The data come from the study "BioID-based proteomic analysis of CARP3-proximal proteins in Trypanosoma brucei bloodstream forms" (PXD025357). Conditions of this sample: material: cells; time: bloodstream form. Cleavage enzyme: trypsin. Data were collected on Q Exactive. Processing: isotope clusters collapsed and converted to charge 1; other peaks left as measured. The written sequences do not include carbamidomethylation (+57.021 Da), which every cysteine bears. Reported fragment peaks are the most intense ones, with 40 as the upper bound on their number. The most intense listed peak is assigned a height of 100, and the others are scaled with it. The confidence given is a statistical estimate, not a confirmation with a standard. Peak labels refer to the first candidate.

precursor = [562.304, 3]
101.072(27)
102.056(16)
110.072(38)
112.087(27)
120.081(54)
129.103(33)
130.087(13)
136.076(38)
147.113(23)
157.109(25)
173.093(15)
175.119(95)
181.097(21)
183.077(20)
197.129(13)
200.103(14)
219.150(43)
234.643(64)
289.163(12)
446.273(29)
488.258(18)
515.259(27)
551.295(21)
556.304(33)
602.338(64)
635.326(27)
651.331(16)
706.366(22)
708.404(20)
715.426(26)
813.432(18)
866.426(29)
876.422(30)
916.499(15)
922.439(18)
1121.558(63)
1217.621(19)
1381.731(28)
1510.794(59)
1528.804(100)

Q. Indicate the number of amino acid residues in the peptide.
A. Residues: 15.

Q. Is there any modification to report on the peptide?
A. No, none.

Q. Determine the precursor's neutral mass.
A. Multiplying (m/z − 1.00728) by 3 gives a neutral mass of 1683.890 Da.

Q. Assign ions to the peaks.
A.
  175.119 y1
  234.643 y3++
  1381.731 y13
  1528.804 y14
  602.338 b6
  715.426 b7
  916.499 b9
  1217.621 b12
  1510.794 b14
  157.109 y1-H2O
  651.331 y5-NH3
  866.426 y7-NH3
  556.304 prec-H2O+++
  173.093 int. TA
  102.056 imm(E)
  110.072 imm(H)
  112.087 imm(R-NH3)
  120.081 imm(F)

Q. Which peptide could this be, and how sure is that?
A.
  RFAGIGLSNTAEHRR	high, 99%